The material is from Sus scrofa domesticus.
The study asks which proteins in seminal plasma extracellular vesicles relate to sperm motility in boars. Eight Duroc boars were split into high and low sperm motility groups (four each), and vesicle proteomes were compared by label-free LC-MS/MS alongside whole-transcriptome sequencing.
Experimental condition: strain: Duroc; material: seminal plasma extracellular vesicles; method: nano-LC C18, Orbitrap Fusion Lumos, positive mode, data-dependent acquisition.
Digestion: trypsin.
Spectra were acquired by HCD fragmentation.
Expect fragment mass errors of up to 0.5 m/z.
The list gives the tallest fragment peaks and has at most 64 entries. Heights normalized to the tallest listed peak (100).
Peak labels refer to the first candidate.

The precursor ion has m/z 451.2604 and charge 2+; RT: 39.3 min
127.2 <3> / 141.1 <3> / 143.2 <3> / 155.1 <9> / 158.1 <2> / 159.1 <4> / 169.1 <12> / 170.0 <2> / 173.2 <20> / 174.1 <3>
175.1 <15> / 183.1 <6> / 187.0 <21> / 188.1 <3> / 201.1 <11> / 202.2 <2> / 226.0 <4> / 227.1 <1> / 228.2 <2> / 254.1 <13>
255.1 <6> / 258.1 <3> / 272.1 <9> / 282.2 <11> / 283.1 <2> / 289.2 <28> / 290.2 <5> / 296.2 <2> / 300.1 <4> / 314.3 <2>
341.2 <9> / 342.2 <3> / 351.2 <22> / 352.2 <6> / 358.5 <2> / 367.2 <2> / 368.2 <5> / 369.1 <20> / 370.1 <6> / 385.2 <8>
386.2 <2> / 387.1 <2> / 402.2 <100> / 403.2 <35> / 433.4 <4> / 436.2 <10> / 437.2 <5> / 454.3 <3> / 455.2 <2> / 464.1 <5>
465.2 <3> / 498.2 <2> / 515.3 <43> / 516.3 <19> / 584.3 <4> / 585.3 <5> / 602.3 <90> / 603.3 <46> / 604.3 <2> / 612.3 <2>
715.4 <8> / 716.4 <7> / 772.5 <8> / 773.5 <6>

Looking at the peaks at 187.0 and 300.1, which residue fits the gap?
Difference 113.1, in line with leucine or isoleucine (L/I) (residue mass 113.1).

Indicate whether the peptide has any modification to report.
No modifications to list.

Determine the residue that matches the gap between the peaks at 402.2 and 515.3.
The observed gap, 113.1, agrees with the residue mass of leucine or isoleucine (L/I), 113.1.

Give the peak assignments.
175.1 y1; 289.2 y2; 402.2 y3; 515.3 y4; 258.1 y4^2; 602.3 y5; 715.4 y6; 772.5 y7; 187.0 b2; 300.1 b3; 385.2 y3-17; 584.3 y5-18; 169.1 b2-18; 282.2 b3-18; 369.1 b4-18; 159.1 a2; 272.1 a3 or y2-17; 370.1 b4-18+i; 386.2 y3-17+i; 403.2 y3+i; 516.3 y4+i; 603.3 y5+i

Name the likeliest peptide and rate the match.
EGLSILNR (prob. 0.99)

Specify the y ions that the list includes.
y1, y2, y3, y4, y5, y6 and y7.

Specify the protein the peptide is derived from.
Major seminal plasma glycoprotein PSP-I (P35495), residues 96 to 103 (shared; other genes: 3).